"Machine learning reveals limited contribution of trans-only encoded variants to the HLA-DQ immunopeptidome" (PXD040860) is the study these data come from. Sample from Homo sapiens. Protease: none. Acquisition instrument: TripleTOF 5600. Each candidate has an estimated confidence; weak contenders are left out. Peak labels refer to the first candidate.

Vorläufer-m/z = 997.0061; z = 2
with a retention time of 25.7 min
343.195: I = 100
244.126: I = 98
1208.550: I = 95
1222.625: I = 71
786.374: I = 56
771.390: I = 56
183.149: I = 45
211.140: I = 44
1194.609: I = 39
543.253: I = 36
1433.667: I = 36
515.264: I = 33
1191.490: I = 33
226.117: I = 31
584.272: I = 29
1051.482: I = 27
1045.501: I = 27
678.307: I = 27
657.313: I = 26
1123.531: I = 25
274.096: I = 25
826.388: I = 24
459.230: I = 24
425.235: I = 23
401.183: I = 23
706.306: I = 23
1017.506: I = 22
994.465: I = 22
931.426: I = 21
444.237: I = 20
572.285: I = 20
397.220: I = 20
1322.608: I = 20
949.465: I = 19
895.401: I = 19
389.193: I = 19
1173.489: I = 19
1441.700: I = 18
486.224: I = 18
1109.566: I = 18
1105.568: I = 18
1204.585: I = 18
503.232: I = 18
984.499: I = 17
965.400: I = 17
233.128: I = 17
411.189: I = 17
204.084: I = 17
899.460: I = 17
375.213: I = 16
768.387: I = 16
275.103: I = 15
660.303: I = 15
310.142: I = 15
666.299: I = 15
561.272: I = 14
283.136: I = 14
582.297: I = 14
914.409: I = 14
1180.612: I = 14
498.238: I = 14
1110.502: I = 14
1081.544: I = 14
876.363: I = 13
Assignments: y3+ +PLN = 343.195; y4+ +T = 444.237; y7+ +PET = 771.390; b2+ +LP = 211.140; b10+ = 1123.531; b11+ +V = 1222.625; y6-NH3+ = 657.313; y13-H2O+ = 1441.700; b11-H2O+ = 1204.585; a2+ = 183.149; a11+ = 1194.609
Call: LPPPEYPNQSVPETTPLN
Assignment confidence: 90%
Error: +6.8 ppm
Matched intensity: 27%
Backbone bonds with an ion: 5 of 17
Protein: Dystroglycan 1 (DAG1, Q14118)
Neutral mass: 1991.998 Da